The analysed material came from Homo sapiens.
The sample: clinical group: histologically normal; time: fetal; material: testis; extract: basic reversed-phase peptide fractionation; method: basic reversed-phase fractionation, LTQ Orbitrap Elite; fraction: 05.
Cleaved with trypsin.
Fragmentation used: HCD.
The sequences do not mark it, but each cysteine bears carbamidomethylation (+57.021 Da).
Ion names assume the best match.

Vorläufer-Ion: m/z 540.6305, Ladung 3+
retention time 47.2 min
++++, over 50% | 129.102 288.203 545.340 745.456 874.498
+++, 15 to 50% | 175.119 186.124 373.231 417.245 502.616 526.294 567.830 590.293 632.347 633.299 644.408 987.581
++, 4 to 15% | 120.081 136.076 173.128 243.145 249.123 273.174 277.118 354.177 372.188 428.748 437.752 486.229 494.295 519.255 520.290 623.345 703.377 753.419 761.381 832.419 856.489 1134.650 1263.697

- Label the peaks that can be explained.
  - y1 +R, 175.12
- y2 +L, 288.20
- y3 +E, 417.25
- y4 +K, 545.34
- y4²⁺, 273.17
- y5 +V, 644.41
- y6 +T, 745.46
- y6²⁺, 373.23
- y7 +E, 874.50
- y7²⁺, 437.75
- y8 +L, 987.58
- y8²⁺, 494.30
- y9 +F, 1134.65
- y9²⁺, 567.83
- y10 +E, 1263.70
- y10²⁺, 632.35
- y13²⁺ +GGK, 753.42
- y13³⁺, 502.62
- b5, 486.23
- b6 +F, 633.30
- y7-H2O, 856.49
- y7-H2O²⁺, 428.75
- y10-H2O²⁺, 623.35
- int GK, 186.12
- int GGK, 243.15
- int EF-CO, 249.12
- int EF, 277.12
- int GGKE, 372.19
- imm. F, 120.08

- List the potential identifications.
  {"[Carbamyl]-AGGKEFLETVKELR": 0.99}